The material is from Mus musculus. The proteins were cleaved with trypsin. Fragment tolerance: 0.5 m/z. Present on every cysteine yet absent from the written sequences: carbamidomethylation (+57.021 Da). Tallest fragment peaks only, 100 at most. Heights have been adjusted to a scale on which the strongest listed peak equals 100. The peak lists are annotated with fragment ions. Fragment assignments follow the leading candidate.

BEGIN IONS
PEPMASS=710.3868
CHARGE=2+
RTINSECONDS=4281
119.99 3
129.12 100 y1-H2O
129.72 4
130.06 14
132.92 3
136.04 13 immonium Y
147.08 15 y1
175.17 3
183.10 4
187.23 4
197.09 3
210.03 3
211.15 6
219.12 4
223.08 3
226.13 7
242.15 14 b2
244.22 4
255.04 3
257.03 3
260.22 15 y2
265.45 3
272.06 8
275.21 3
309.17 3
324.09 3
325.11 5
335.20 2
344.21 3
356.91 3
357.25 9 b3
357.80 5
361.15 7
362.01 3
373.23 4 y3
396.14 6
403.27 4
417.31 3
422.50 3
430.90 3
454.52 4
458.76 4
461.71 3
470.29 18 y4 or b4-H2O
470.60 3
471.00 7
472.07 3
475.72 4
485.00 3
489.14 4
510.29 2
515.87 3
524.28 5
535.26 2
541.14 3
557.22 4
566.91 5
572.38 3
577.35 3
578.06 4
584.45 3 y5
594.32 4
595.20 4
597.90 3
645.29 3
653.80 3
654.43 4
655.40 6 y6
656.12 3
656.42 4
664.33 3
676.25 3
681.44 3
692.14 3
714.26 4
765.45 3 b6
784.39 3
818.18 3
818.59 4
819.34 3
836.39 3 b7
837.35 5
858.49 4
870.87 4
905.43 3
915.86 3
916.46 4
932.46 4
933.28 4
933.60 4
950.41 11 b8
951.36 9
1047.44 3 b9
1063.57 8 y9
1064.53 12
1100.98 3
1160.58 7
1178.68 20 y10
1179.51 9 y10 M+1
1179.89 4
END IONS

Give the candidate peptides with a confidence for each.
#1 LKDMNYANPIIK 99%